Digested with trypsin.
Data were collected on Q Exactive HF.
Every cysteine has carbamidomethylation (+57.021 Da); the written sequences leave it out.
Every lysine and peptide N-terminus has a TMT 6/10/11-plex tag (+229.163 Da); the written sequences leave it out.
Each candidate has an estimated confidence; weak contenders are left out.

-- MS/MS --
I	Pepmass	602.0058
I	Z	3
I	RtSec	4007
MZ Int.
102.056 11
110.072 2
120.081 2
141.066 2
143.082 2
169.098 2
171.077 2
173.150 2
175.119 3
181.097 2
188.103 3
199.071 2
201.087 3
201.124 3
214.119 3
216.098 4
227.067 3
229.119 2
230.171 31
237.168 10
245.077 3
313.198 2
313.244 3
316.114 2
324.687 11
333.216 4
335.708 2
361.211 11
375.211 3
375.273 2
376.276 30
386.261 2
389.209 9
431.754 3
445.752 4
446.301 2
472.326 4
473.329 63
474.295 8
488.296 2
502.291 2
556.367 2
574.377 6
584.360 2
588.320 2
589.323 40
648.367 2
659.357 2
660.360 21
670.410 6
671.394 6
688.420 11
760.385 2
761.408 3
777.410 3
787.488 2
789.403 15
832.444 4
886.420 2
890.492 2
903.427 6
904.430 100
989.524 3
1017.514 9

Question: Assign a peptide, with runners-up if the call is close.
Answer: MLDAEDIVNTPK
Probability correct: 0.99

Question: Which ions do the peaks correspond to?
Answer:
102.056  imm E
188.103  int(NT-28)
201.087  int(AE)
201.124  int(LD-28)
214.119  int(VN)
216.098  int(NT)
227.067  int(ED-18)
229.119  int(LD)
230.171  whole tag
237.168  y2^2+
245.077  int(ED)
316.114  int(DAE)
333.216  a1
335.708  y4-18^2+
361.211  b1
376.276  y1
446.301  a2
473.329  y2
474.295  b2
556.367  y3-18
574.377  y3
589.323  b3
660.360  b4
670.410  y4-18
671.394  y4-17
688.420  y4
761.408  a5
787.488  y5
789.403  b5
886.420  b6-18
904.430  b6
989.524  a7
1017.514  b7

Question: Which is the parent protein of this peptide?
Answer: Alpha-actinin-2 (Actn2, Q9JI91), residues 228 to 239; it is shared, with other genes numbering 1.

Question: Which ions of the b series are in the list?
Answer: b1, b2, b3, b4, b5, b6 and b7.